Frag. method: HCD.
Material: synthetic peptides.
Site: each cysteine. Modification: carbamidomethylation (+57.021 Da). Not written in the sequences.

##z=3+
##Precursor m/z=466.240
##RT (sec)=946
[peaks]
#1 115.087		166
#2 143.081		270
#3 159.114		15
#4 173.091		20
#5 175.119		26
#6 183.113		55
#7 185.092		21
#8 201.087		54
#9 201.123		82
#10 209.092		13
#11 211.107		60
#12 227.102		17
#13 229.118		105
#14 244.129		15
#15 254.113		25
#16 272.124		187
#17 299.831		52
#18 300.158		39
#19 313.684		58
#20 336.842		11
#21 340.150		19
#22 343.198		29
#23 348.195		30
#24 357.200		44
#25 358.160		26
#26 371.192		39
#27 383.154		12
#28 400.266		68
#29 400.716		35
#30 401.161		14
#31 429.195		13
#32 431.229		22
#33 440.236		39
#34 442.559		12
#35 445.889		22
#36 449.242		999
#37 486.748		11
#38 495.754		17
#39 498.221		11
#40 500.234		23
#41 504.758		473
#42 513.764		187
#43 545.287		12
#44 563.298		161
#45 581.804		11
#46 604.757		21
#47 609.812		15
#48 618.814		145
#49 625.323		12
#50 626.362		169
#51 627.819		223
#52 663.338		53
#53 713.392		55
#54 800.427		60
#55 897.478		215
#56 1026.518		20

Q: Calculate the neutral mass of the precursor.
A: First m/z − 1.00728, then × 3: 1395.698 Da.

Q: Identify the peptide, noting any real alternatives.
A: AAEVEPSSPEPKR (confidence 99%)

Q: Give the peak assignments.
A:
mz,ion
175.119,y(1)
400.266,y(3)
626.362,y(5)
313.684,y(5)^2
713.392,y(6)
357.200,y(6)^2
800.427,y(7)
400.716,y(7)^2
897.478,y(8)
449.242,y(8)^2
1026.518,y(9)
513.764,y(9)^2
563.298,y(10)^2
627.819,y(11)^2
663.338,y(12)^2
442.559,y(12)^3
143.081,b(2)
272.124,b(3)
371.192,b(4)
500.234,b(5)
348.195,y(6)-H2O^2
440.236,y(8)-H2O^2
504.758,y(9)-H2O^2
618.814,y(11)-H2O^2
254.113,b(3)-H2O
115.087,a(2)
244.129,a(3)
343.198,a(4)
173.091,int. AE-CO
185.092,int. PS
201.087,int. AE
201.123,int. EV-CO
209.092,int. EP-H2O
211.107,int. EV-H2O
227.102,int. EP
229.118,int. EV
340.150,int. EVE-H2O
358.160,int. EVE
429.195,int. AEVE
498.221,int. PSSPE